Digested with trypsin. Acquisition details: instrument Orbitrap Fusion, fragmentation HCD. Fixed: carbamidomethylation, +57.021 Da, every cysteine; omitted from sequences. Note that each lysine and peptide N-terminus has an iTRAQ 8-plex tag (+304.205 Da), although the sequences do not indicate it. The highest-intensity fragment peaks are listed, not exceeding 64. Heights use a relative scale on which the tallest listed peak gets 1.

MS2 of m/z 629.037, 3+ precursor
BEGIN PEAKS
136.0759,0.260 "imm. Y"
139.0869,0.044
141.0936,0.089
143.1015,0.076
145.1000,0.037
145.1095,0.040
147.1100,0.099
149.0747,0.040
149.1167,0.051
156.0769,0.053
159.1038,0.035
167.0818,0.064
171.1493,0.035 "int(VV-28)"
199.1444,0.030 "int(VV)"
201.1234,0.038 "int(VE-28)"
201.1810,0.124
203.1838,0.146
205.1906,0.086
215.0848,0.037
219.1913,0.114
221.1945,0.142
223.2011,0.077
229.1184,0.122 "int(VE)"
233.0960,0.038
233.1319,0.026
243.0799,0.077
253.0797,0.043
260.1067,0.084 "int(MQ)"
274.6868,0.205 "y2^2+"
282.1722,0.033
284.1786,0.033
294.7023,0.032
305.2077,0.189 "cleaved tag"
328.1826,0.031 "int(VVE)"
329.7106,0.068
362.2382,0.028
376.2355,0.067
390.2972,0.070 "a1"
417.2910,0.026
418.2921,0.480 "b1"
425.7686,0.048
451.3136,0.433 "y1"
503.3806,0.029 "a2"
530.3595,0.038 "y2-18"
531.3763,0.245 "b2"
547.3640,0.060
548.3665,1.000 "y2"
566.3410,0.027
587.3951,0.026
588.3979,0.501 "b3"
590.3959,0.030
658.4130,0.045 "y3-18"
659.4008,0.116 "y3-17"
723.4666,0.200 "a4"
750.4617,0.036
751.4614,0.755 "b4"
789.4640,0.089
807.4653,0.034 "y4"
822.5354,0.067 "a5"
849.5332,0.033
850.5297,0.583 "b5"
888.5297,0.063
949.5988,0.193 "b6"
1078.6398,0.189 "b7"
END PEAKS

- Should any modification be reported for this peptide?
  Modifications to report: none.

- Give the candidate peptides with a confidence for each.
  ILGYVVEMQPK
Confidence: 0.99

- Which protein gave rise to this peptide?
  Titin (A0A480SN35), residues 19019 to 19029; number of other genes with the same peptide: 19.

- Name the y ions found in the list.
  y1, y2 and y4.

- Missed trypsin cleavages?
  Missed sites: 0.

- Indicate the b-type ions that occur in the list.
  b1, b2, b3, b4, b5, b6 and b7.